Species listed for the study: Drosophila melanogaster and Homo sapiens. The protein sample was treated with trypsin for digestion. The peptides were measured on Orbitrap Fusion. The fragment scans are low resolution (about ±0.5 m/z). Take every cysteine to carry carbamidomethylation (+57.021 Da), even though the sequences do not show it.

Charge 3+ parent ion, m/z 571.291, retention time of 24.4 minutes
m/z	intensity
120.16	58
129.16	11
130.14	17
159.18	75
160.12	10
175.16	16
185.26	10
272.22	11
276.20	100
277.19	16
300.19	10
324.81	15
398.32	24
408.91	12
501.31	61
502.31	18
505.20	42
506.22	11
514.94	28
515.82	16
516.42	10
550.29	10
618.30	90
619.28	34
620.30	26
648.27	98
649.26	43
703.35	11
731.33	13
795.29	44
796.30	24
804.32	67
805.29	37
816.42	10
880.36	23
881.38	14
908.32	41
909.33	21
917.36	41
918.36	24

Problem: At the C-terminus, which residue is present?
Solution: Arginine (R)

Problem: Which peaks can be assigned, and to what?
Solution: [(175.16, "y1 +R"), (276.20, "y2 +T"), (505.20, "y4 +ND"), (618.30, "y5 +L"), (804.32, "y6 +W"), (917.36, "y7 +L"), (501.31, "b5"), (648.27, "b6 +F"), (324.81, "b6^2+"), (795.29, "b7 +M[Oxidation]"), (398.32, "b7^2+"), (908.32, "b8 +L"), (129.16, "a1"), (120.16, "imm(F)"), (159.18, "imm(W)"), (502.31, "b5 iso1"), (506.22, "y4 iso1"), (619.28, "y5 iso1"), (649.26, "b6 iso1"), (796.30, "b7 iso1"), (805.29, "y6 iso1"), (909.33, "b8 iso1"), (918.36, "y7 iso1")]

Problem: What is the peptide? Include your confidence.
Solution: RATTAFM[Oxidation]LWLNDTR 0.99

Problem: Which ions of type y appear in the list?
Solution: y1, y2, y4, y5, y6 and y7.

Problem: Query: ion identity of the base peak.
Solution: It is y2 at m/z 276.20: the last 2 residues (TR), charge 1+.